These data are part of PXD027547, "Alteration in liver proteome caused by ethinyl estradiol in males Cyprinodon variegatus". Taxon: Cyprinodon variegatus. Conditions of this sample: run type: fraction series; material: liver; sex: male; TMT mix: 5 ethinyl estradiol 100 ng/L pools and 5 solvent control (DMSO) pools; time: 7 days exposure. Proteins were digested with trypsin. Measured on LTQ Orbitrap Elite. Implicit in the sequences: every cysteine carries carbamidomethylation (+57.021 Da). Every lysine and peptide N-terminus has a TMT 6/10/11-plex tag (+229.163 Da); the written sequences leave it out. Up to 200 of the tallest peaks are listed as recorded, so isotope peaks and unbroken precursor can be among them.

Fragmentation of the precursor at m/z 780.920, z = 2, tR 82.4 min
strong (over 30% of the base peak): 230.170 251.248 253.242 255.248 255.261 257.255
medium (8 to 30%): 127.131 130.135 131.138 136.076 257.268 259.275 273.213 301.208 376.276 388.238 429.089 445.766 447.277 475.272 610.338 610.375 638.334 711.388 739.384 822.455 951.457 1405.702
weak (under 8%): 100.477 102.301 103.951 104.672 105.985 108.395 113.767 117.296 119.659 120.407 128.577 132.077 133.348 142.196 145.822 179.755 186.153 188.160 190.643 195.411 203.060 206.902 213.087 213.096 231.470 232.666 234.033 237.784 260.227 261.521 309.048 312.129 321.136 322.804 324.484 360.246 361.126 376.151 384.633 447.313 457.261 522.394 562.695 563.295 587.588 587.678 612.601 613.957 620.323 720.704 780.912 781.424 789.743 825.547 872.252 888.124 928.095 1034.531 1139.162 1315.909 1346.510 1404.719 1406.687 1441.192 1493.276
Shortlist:
1. ASSYTPDYAK (99%)
Modifications: only the fixed ones; Elemental formula: C65[13C]8H111N13[15N]2O22; Calculated monoisotopic mass: 1559.8237 Da; Matched intensity: 35%; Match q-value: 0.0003; Measured neutral mass: 1559.825 Da; Order not fixed by the main ion series: P6-D7
Peak labels:
127.13: reporter
130.14: reporter
131.14: reporter
136.08: immonium Y
230.17: intact tag
273.21: a1+
301.21: b1+
360.25: a2+
376.15: PDY internal
376.28: y1+
388.24: b2+
447.28: a3+
447.31: y2+
457.26: b3-H2O+
475.27: b3+
610.34: a4+
610.38: y3+
620.32: b4-H2O+
638.33: b4+
711.39: a5+
739.38: b5+
822.46: y5+
951.46: b7+